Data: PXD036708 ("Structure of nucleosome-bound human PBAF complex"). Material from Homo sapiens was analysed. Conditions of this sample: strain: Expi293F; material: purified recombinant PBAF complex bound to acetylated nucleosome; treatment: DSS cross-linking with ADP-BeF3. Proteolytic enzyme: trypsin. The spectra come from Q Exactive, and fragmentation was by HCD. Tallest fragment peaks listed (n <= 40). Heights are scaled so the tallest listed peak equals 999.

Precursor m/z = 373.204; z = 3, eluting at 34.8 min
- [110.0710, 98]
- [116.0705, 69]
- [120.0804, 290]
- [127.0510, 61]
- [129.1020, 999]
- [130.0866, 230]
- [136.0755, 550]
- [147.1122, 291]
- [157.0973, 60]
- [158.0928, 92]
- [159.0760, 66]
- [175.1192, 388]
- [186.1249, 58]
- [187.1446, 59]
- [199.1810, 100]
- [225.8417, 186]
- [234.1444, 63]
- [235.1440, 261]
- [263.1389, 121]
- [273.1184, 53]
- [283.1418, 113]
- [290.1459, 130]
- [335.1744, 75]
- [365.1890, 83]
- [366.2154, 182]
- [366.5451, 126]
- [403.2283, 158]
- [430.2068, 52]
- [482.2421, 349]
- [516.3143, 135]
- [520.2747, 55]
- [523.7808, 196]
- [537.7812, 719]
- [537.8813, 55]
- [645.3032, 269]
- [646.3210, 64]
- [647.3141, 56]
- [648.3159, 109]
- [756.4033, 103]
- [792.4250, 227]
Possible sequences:
1) AS(-18.01)GKFELLDR: toss-up
2) ASGKFE(-18.01)LLDR: long shot
These differ only in where the modification sits.
Measured neutral mass: 1116.590 Da
Fragment annotation (top candidate):
- 120.0804: immonium F
- 158.0928: y1-NH3
- 175.1192: y1
- 273.1184: y2-NH3
- 290.1459: y2
- 403.2283: y3
- 516.3143: y4
- 523.7808: y9^2+
- 792.4250: y6